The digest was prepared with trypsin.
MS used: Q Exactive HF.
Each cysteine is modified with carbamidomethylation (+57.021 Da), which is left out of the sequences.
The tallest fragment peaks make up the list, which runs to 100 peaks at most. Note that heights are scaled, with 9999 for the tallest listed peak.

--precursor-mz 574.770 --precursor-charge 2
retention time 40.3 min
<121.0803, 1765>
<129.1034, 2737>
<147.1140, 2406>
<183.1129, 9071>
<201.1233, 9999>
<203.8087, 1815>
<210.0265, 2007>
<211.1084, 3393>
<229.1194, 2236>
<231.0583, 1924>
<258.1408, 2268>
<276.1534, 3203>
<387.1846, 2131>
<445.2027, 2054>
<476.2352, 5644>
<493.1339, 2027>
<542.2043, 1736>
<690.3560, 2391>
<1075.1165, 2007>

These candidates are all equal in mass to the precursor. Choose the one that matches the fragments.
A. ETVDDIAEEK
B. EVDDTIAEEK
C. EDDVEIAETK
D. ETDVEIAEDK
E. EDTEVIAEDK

(B)

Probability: 99%
What each peak is: {"147.1140": "y1", "276.1534": "y2", "476.2352": "y4", "690.3560": "y6", "229.1194": "b2", "129.1034": "y1-H2O", "258.1408": "y2-H2O", "387.1846": "y3-H2O", "211.1084": "b2-H2O", "542.2043": "b5-H2O", "201.1233": "a2"}